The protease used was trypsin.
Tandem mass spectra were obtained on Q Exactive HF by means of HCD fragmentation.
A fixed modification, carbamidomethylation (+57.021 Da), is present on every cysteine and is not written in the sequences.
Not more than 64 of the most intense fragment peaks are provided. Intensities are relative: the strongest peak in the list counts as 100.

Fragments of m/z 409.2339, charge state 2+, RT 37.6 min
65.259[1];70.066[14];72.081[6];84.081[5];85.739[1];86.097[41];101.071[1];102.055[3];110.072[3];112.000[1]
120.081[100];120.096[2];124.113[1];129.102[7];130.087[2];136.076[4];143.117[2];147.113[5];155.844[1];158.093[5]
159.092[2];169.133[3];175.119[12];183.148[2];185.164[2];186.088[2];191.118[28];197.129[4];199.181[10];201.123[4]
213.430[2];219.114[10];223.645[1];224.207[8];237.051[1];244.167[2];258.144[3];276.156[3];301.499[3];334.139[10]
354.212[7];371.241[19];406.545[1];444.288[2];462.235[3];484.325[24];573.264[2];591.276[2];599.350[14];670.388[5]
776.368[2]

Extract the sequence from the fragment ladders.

With m/z 409.2339 and charge 2+, the precursor has a neutral mass of 816.453 Da.

y series from the C-terminal end, starting value H2O + H+ (19.018):
y1 175.119: +156.101 = R
y3 371.241: +196.122 = a gap that could be P + V
y4 484.325: +113.084 = L/I
y5 599.350: +115.025 = D
y6 670.388: +71.038 = A
From the final y ion to the whole peptide (MH+): 147.07 = F

b series, reading in from the N-terminus, initial value a proton (1.007):
b2 219.114: +218.107 = a gap that could be A + F
b3 334.139: +115.025 = D

Reading, N- to C-terminus: FADL{196.122}R (unresolved stretches are given as masses). L stands for leucine or isoleucine, which have the same mass.

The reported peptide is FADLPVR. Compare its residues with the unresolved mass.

The gap of 196.122 is PV, calculated 196.121.
Whole peptide: calculated 816.449 Da, measured 816.453.

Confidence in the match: 0.99
Peak annotations:
| m/z | ion |
|---|---|
| 70.07 | immonium P |
| 72.08 | immonium V |
| 86.10 | immonium L/I |
| 120.08 | immonium F |
| 158.09 | y1-NH3 |
| 169.13 | PV-CO internal |
| 175.12 | y1 |
| 191.12 | a2 |
| 197.13 | PV internal |
| 219.11 | b2 |
| 334.14 | b3 |
| 354.21 | y3-NH3 |
| 371.24 | y3 |
| 484.33 | y4 |
| 599.35 | y5 |
| 670.39 | y6 |